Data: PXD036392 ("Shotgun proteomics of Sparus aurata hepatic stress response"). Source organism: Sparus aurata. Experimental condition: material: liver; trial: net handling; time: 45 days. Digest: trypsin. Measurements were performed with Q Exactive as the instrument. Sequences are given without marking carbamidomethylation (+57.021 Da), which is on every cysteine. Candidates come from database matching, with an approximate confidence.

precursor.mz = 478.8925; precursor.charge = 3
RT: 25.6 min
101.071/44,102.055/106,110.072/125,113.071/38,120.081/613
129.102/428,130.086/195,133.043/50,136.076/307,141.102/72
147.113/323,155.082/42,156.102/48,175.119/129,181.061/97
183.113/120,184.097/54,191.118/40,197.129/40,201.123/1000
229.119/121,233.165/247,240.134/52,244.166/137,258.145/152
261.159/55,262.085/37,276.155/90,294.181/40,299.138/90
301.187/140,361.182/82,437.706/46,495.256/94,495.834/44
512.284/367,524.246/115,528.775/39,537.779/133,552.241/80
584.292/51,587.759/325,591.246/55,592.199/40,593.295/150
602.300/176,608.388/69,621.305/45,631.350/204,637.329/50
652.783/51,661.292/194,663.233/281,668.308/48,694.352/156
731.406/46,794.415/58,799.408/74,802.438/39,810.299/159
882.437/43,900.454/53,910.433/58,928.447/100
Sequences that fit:
#1 LFACCRDPNGPK [0.99]
PTMs: only the fixed ones; Calculated monoisotopic mass: 1433.6544 Da; Matched intensity: 39%
Interpreted peaks:
120.081 immonium F
129.102 y1-H2O
130.086 y1-NH3
133.043 immonium C(cam)
147.113 y1
233.165 a2
244.166 y2
261.159 b2
301.187 y3
495.256 y5-NH3
512.284 y5
552.241 y9 2+
587.759 y10 2+
592.199 int(CCRD)
652.783 y11-NH3 2+
661.292 y11 2+